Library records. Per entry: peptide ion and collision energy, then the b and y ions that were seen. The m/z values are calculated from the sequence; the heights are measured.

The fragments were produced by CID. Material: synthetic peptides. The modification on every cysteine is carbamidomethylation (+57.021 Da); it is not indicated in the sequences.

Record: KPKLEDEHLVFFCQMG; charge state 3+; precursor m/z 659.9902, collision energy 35
207.080 2 y2
226.155 1 b2
234.171 1 b4²⁺
335.138 1 y3
354.250 1 b3
356.205 1 b6²⁺
467.334 1 b4
489.256 1 b8²⁺
495.169 3 y4
545.798 2 b9²⁺
569.762 2 y9²⁺
595.332 10 b10²⁺
596.377 3 b5
642.237 10 y5
668.867 4 b11²⁺
711.404 2 b6
742.401 17 b12²⁺
756.318 1 y12²⁺
789.306 2 y6
812.860 1 y13²⁺
822.416 15 b13²⁺
876.908 1 y14²⁺
886.445 100 b14²⁺
888.374 2 y7
925.434 1 y15²⁺
977.505 1 b8
1001.458 1 y8
1090.589 1 b9
1138.517 1 y9
1189.658 1 b10
1267.560 1 y10

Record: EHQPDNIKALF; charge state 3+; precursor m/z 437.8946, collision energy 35
134.058 1 b2²⁺
166.086 62 y1
198.087 1 b3²⁺
239.655 1 y4²⁺
246.614 1 b4²⁺
267.109 6 b2
279.170 3 y2
296.197 6 y5²⁺
304.127 11 b5²⁺
350.207 3 y3
353.218 14 y6²⁺
361.149 12 b6²⁺
395.167 21 b3
417.691 20 b7²⁺
459.258 1 y8²⁺
478.302 60 y4
481.738 2 b8²⁺
492.220 4 b4
517.257 9 b9²⁺
523.287 6 y9²⁺
573.799 100 b10²⁺
591.386 14 y5
607.247 5 b5
705.429 14 y6
721.290 4 b6
820.456 1 y7
834.374 3 b7
962.469 1 b8
1033.506 1 b9

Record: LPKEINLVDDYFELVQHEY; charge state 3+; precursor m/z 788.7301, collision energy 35
291.186 1 b5²⁺
311.124 3 y2
338.158 1 y5²⁺
339.239 1 b3
348.208 1 b6²⁺
404.750 2 b7²⁺
448.183 27 y3
454.284 6 b8²⁺
459.222 1 y7²⁺
468.282 3 b4
511.798 7 b9²⁺
569.311 12 b10²⁺
576.241 26 y4
581.366 5 b5
614.288 4 y9²⁺
650.843 11 b11²⁺
675.310 69 y5
695.409 11 b6
724.377 17 b12²⁺
778.849 1 y12²⁺
808.493 10 b7
835.391 1 y13²⁺
845.440 65 b14²⁺
892.412 2 y14²⁺
894.975 40 b15²⁺
907.561 8 b8
917.436 29 y7
948.954 1 y15²⁺
959.004 48 b16²⁺
1013.476 2 y16²⁺
1022.588 5 b9
1027.533 85 b17²⁺
1064.505 26 y8
1077.523 2 y17²⁺
1092.055 100 b18²⁺
1126.050 1 y18²⁺
1137.615 5 b10
1227.568 5 y9
1300.678 6 b11
1342.595 3 y10
1447.747 2 b12
1457.622 6 y11
1556.690 1 y12
1576.789 1 b13
1689.873 1 b14
1788.942 1 b15
1917.000 1 b16

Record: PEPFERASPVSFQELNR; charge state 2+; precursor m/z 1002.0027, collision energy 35
289.162 1 y2
324.155 1 b3
402.246 4 y3
471.224 1 b4
506.248 1 b9²⁺
531.289 1 y4
599.299 1 b11²⁺
600.266 1 b5
624.323 1 y11²⁺
659.347 1 y5
702.373 18 y12²⁺
736.862 1 b13²⁺
756.367 3 b6
801.383 1 b14²⁺
806.416 2 y6
827.405 2 b7
840.429 1 y14²⁺
857.925 1 b15²⁺
888.955 100 y15²⁺
893.448 4 y7
914.437 3 b8
953.476 1 y16²⁺
992.516 1 y8
1011.489 1 b9
1089.569 8 y9
1110.558 2 b10
1176.601 5 y10
1197.590 1 b11
1247.638 8 y11
1344.658 1 b12
1403.739 1 y12
1472.717 1 b13
1601.759 4 b14
1714.844 1 b15
1776.903 1 y15
1828.886 2 b16

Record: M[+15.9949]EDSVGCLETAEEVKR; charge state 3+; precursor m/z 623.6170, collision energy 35
175.119 1 y1
266.166 1 y4²⁺
277.085 6 b2
303.214 1 y2
330.687 1 y5²⁺
366.206 2 y6²⁺
392.112 7 b3
402.282 2 y3
416.730 4 y7²⁺
479.144 4 b4
481.251 5 y8²⁺
531.325 4 y4
537.793 9 y9²⁺
578.213 7 b5
617.808 11 y10²⁺
635.234 1 b6
646.319 88 y11²⁺
660.367 5 y5
695.853 23 y12²⁺
731.405 4 y6
739.369 44 y13²⁺
795.265 4 b7
796.883 100 y14²⁺
832.452 6 y7
847.866 1 b15²⁺
861.404 17 y15²⁺
908.349 1 b8
961.495 3 y8
1037.391 1 b9
1074.579 1 y9
1209.476 1 b11
1234.610 1 y10
1291.631 1 y11
1338.519 1 b12
1467.561 1 b13
1694.725 1 b15

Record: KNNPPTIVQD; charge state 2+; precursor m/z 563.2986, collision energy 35
243.145 6 b2
262.103 24 y2
276.150 3 b5²⁺
357.188 13 b3
361.172 23 y3
383.216 4 b7²⁺
432.751 27 b8²⁺
474.256 25 y4
496.780 100 b9²⁺
551.294 38 b5
575.304 4 y5
652.341 22 b6
672.356 15 y6
765.425 49 b7
769.409 30 y7
864.494 48 b8
883.452 9 y8
992.552 25 b9
997.495 5 y9

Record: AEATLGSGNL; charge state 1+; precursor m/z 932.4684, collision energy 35
272.124 4 b3
303.166 2 y3
373.172 5 b4
390.198 4 y4
447.220 61 y5
486.256 35 b5
543.277 24 b6
560.304 92 y6
630.309 37 b7
661.352 70 y7
687.331 22 b8
732.389 56 y8
801.374 100 b9
861.431 13 y9

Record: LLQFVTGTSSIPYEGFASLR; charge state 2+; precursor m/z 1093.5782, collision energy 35
355.234 1 b3
375.235 1 y3
446.272 1 y4
502.302 1 b4
576.806 1 y10²⁺
593.341 1 y5
601.371 3 b5
620.322 1 y11²⁺
650.362 5 y6
663.838 1 y12²⁺
702.419 2 b6
714.362 1 y13²⁺
759.440 1 b7
779.405 3 y7
793.396 1 y15²⁺
860.488 4 b8
916.465 1 y17²⁺
942.468 1 y8
947.520 5 b9
980.494 2 y18²⁺
1034.552 2 b10
1039.521 100 y9
1147.636 8 b11
1152.605 10 y10
1239.637 8 y11
1244.688 1 b12
1326.669 8 y12
1407.752 1 b13
1427.717 3 y13
1484.738 6 y14
1536.794 1 b14
1585.786 7 y15
1593.816 1 b15
1684.854 1 y16
1740.884 1 b16
1811.921 1 b17
1831.922 1 y17
1898.953 1 b18
1959.981 1 y18

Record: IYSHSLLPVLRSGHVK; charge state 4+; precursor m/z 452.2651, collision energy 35
147.113 2 y1
147.425 2 y4³⁺
192.124 1 y3²⁺
228.470 1 y6³⁺
246.181 2 y2
251.126 3 b4²⁺
264.150 1 y5²⁺
266.164 1 y7³⁺
277.155 14 b2
294.642 3 b5²⁺
299.187 1 y8³⁺
331.538 45 y9³⁺
342.201 2 y6²⁺
351.184 5 b6²⁺
369.233 3 y10³⁺
398.743 9 y7²⁺
407.727 15 b7²⁺
427.256 2 b11³⁺
435.938 7 y12³⁺
440.262 2 y4
456.253 1 b8²⁺
456.266 1 b12³⁺
481.625 19 y13³⁺
496.804 100 y9²⁺
501.246 4 b4
510.635 3 y14³⁺
520.960 8 b14³⁺
527.294 2 y5
553.346 48 y10²⁺
562.329 2 b10²⁺
588.278 3 b5
609.888 8 y11²⁺
640.380 1 b11²⁺
653.404 27 y12²⁺
683.395 4 y6
701.362 19 b6
712.406 2 b13²⁺
765.449 1 y14²⁺
780.936 4 b14²⁺
796.479 2 y7
814.446 6 b7
830.470 1 b15²⁺
895.547 1 y8
911.499 1 b8
992.600 1 y9
1123.651 1 b10

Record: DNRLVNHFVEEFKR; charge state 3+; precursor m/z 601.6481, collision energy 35
175.119 3 y1
230.077 1 b2
250.135 1 b4²⁺
290.166 1 y4²⁺
299.669 1 b5²⁺
303.214 2 y2
354.687 2 y5²⁺
386.178 3 b3
404.222 3 y6²⁺
450.282 11 y3
477.756 27 y7²⁺
498.754 43 b8²⁺
499.262 46 b4
546.285 12 y8²⁺
548.288 32 b9²⁺
579.325 18 y4
598.331 1 b5
612.810 11 b10²⁺
652.841 2 y10²⁺
677.331 17 b11²⁺
708.367 56 y5
709.383 25 y11²⁺
712.374 26 b6
750.865 10 b12²⁺
787.434 2 y12²⁺
807.436 100 y6
814.913 19 b13²⁺
844.455 1 y13²⁺
849.433 25 b7
954.504 27 y7
996.501 2 b8
1091.563 1 y8
1095.569 1 b9
1205.606 1 y9
1224.612 1 b10
1353.655 1 b11
1500.723 1 b12